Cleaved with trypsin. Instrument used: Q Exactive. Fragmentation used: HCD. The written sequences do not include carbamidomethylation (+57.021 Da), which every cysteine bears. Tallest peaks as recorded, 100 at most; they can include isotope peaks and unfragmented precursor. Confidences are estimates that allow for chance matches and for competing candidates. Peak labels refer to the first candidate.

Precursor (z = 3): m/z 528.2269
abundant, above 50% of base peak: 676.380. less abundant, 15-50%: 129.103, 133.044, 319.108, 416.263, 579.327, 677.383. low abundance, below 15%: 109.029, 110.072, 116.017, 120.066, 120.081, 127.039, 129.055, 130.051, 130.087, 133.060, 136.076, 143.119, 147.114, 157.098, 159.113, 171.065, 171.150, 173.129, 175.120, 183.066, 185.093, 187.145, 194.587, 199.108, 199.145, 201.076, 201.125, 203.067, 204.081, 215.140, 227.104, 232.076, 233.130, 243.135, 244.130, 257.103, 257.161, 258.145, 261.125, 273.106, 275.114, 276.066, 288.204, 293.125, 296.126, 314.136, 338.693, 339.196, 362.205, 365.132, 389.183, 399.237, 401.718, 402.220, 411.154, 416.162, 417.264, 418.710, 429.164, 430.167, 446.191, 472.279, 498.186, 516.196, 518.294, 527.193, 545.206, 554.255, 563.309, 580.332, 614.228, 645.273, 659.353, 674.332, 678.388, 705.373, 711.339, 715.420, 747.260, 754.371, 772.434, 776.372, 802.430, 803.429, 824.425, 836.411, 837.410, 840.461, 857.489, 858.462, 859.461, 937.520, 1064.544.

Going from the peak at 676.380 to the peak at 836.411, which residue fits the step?
The match is cysteine (C) with carbamidomethylation: gap 160.031, residue mass 160.031.

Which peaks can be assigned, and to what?
175.120: y1+ | 288.204: y2+ | 416.263: y3+ | 579.327: y4+ | 676.380: y5+ | 338.693: y5++ | 836.411: y6+ | 418.710: y6++ | 232.076: b2+ | 319.108: b3+ | 416.162: b4+ | 545.206: b5+ | 747.260: b7+ | 399.237: y3-NH3+ | 659.353: y5-NH3+ | 614.228: b6-H2O+ | 133.044: a1+ | 204.081: a2+ | 157.098: int(SP-CO) | 185.093: int(SP) | 199.108: int(PE-CO) | 203.067: int(SD) | 227.104: int(PE) | 233.130: int(PY-CO) | 261.125: int(PY) | 276.066: int(DC) | 296.126: int(SPE-H2O) | 314.136: int(SPE) | 389.183: int(PYQ) | 429.164: int(PESD) | 136.076: imm. Y | 339.196: y5++ 13C | 417.264: y3+ 13C | 430.167: int(PESD) 13C | 580.332: y4+ 13C | 677.383: y5+ 13C | 678.388: y5+ 13C2 | 837.410: y6+ 13C

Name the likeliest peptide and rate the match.
CASPESDCPYQIR
Estimated probability: 99%

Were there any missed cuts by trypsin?
Count: 0.

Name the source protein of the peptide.
Aspartyl protease family protein 1 (APF1, Q8VYV9, Arabidopsis thaliana), residues 178 to 190 (other genes whose proteins hold it: 3).